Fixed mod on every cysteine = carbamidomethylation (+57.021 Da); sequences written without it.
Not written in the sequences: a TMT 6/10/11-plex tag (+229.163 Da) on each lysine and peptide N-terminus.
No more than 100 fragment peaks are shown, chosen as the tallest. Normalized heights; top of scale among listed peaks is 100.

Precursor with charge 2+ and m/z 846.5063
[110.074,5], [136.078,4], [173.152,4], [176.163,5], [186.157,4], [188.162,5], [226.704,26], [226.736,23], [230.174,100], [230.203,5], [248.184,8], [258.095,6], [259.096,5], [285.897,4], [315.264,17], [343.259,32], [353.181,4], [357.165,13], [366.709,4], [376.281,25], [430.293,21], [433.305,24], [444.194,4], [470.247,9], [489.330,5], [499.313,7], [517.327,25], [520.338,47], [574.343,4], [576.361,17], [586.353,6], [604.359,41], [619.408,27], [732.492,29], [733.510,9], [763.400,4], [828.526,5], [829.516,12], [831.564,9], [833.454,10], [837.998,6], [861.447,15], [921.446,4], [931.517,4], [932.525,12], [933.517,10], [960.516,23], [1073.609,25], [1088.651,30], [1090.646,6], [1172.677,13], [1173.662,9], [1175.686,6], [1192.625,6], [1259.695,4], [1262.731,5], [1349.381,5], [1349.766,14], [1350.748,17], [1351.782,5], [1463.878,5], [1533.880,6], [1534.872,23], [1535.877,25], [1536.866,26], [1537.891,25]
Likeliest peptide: LSSSPCVLVSGK
Probability correct: 99%
Calculated monoisotopic mass: 1690.9693 Da; Error: +17.0 ppm; Explained intensity: 70%; Bonds covered: 10 of 11; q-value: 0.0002; Neutral mass: 1690.998 Da; Order not fixed by the main ion series: P5-C6
Assigned peaks:
intact tag	230.174
internal PC	258.095
a1	315.264
b1	343.259
internal PCV	357.165
y1	376.281
b2	430.293
y2	433.305
internal SPCV	444.194
internal PCVL	470.247
a3	489.330
b3-H2O	499.313
b3	517.327
y3	520.338
a4	576.361
b4-H2O	586.353
b4	604.359
y4	619.408
y5	732.492
y6	831.564
a6	833.454
prec-NH3^2+	837.998
b6	861.447
a7	932.525
a7 13C	933.517
b7	960.516
b8	1073.609
y8	1088.651
b9	1172.677
b9 13C	1173.662
y9	1175.686
b10	1259.695
y10	1262.731
y11	1349.766
y11 13C	1350.748

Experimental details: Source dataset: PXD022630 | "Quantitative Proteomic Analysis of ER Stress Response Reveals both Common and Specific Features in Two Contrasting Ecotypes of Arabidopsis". Taxonomy: Arabidopsis thaliana. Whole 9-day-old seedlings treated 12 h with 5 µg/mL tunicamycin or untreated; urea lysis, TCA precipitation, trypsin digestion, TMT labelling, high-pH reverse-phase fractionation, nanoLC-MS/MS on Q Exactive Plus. The sample: material: whole seedlings. Protease used: trypsin. Precursor fragmentation: HCD.